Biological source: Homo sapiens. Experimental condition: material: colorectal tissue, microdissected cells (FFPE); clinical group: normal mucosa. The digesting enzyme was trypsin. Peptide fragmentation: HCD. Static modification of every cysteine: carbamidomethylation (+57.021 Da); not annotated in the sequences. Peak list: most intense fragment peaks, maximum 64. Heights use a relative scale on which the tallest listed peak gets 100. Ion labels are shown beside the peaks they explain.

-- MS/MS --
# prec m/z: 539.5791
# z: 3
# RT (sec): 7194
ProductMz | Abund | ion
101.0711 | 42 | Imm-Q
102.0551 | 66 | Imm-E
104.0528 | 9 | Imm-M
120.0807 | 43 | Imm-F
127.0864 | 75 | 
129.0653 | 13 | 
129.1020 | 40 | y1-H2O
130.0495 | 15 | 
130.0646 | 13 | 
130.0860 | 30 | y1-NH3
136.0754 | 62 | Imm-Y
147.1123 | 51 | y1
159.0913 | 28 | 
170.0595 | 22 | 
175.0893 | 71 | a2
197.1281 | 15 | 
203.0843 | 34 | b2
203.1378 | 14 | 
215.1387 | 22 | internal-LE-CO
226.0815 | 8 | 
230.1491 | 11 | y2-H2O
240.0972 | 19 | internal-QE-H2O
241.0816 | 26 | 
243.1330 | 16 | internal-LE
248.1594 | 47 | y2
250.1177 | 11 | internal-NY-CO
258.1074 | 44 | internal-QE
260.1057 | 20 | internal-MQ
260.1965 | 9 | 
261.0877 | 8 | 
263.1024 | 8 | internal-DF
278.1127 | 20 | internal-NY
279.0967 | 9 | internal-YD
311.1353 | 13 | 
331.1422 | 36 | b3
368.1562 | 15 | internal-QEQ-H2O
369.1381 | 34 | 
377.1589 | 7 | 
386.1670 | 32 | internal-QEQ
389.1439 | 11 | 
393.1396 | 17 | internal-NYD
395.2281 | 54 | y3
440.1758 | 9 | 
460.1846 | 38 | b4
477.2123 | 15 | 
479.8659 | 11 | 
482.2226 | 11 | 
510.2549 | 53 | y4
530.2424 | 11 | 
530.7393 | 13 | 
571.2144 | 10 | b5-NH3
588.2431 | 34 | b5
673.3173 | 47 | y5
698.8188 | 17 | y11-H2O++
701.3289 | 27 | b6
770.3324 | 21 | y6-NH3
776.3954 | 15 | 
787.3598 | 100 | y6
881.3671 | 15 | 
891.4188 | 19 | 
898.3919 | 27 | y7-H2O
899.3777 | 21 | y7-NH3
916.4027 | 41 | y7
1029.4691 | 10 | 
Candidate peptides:
1) AMQEQLENYDFTK: 99%
Formula: C70H105N17O25S; Mass error: -2.1 ppm; Bonds covered: 11 of 12; Species: Homo sapiens